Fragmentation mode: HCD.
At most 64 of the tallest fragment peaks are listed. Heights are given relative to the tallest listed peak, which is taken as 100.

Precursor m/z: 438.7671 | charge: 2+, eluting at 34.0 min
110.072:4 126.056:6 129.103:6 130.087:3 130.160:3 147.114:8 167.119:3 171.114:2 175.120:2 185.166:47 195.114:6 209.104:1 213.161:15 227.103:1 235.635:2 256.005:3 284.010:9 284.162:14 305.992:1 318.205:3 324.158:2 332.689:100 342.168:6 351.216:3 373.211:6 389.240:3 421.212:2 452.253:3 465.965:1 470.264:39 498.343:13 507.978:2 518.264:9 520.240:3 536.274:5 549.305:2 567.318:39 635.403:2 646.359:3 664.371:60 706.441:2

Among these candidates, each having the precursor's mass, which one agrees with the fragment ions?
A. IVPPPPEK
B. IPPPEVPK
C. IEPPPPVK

Best fit: A

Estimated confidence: very high
What each peak is: y1-H2O = 129.103; y1-NH3 = 130.087; y1 = 147.114; int(PP-CO) = 167.119; a2 = 185.166; int(PP) = 195.114; b2 = 213.161; int(PE) = 227.103; y4^2 = 235.635; y5^2 = 284.162; int(PPE) = 324.158; y6^2 = 332.689; y3 = 373.211; int(PPPE) = 421.212; y4-H2O = 452.253; y4 = 470.264; int(PPPPE) = 518.264; y5-H2O = 549.305; y5 = 567.318; y6-H2O = 646.359; y6 = 664.371